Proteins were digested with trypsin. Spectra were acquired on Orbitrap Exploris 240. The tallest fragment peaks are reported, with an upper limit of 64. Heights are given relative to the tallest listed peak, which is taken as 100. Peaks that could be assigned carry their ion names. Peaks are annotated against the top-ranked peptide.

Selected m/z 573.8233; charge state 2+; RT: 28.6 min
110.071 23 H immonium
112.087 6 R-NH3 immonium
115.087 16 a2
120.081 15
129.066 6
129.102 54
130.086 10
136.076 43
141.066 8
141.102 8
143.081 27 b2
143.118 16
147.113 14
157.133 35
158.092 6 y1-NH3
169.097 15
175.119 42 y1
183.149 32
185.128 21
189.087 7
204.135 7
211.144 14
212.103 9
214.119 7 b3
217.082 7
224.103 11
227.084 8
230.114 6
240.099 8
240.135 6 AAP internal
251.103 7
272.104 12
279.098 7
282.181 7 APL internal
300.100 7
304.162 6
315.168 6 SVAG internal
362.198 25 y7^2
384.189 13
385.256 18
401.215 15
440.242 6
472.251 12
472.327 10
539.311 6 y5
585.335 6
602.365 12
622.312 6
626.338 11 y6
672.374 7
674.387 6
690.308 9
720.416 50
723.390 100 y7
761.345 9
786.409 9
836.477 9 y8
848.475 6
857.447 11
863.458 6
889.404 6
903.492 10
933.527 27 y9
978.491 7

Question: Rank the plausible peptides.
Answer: {"AAAPLPSVAGHR": "99%"}

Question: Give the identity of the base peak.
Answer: At m/z 723.390: y7, corresponding to the last 7 residues (PSVAGHR), charge 1+.